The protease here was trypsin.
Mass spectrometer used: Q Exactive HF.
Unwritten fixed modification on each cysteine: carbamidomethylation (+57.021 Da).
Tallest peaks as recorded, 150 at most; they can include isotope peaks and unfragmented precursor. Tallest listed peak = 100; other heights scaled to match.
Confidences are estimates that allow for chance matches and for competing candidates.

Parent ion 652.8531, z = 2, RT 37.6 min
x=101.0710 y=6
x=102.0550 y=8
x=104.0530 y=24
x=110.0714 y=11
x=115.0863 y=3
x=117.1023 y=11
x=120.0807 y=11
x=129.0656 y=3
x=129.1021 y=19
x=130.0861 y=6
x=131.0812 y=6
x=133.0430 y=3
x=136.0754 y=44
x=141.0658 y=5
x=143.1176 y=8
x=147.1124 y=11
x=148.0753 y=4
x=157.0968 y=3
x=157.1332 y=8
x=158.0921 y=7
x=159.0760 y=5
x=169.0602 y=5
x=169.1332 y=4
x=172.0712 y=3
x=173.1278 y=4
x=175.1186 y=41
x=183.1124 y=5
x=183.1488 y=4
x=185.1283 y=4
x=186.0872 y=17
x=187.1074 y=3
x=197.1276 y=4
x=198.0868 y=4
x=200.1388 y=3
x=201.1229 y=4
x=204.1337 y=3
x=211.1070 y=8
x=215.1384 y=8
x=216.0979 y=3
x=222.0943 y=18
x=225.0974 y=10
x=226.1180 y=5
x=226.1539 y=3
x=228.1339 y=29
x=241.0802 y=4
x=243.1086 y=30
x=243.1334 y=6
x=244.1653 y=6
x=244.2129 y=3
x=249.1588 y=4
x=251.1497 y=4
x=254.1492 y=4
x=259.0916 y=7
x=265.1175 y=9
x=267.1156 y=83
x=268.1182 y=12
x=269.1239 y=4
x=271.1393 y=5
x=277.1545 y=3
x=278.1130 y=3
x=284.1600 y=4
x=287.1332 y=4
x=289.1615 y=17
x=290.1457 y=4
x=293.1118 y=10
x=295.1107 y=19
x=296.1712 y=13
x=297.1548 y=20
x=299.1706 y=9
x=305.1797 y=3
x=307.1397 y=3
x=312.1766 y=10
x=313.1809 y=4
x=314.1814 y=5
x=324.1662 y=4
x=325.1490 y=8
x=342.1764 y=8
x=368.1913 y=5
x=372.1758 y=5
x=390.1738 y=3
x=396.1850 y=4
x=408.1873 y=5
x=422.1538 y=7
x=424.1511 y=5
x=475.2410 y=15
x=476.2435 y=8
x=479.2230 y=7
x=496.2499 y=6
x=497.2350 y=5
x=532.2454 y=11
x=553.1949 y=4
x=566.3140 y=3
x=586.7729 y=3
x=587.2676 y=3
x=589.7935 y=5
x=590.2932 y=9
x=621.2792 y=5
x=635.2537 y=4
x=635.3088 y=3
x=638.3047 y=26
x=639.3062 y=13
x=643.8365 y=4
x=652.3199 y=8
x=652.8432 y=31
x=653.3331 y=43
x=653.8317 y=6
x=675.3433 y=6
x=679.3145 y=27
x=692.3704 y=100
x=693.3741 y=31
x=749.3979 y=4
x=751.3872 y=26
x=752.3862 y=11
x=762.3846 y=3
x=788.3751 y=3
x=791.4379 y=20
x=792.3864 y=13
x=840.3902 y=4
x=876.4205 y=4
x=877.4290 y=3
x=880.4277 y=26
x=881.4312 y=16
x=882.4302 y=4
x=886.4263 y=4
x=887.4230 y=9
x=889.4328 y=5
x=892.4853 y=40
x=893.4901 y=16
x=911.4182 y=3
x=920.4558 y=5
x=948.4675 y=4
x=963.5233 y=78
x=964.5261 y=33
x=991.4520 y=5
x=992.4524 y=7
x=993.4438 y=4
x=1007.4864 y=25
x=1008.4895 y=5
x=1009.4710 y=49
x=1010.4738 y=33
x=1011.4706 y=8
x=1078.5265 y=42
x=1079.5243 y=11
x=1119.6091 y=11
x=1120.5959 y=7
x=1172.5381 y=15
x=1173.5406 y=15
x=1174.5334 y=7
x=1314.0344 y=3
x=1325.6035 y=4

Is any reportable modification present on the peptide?
No, nothing to report.

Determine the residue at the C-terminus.
Arginine, R.

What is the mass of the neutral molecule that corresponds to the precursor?
1303.692 Da. Working: subtract the proton mass 1.00728 from the m/z, then multiply by 2.

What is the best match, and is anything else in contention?
1) ANGVATVPYTVGR (0.98)

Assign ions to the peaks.
175.1186,y1
692.3704,y6
791.4379,y7
892.4853,y8
963.5233,y9
1119.6091,y11
186.0872,b2
243.1086,b3
342.1764,b4
314.1814,y3-NH3
675.3433,y6-NH3
169.0602,b2-NH3
225.0974,b3-H2O
324.1662,b4-H2O
325.1490,b4-NH3
396.1850,b5-NH3
496.2499,b6-H2O
497.2350,b6-NH3
158.0921,a2
228.1339,int(GVA)
271.1393,int(NGV)
136.0754,imm(Y)
693.3741,y6 iso1
893.4901,y8 iso1
964.5261,y9 iso1
Further peaks fit a co-eluting peptide: MYEELYYHR, charge 2, m/z 652.29; its peaks: b2 295.1107, y2 312.1766, b3 424.1511, y3 475.2410, b4 553.1949, y4 638.3047, y5 751.3872, y6 880.4277, y7 1009.4710, y8 1172.5381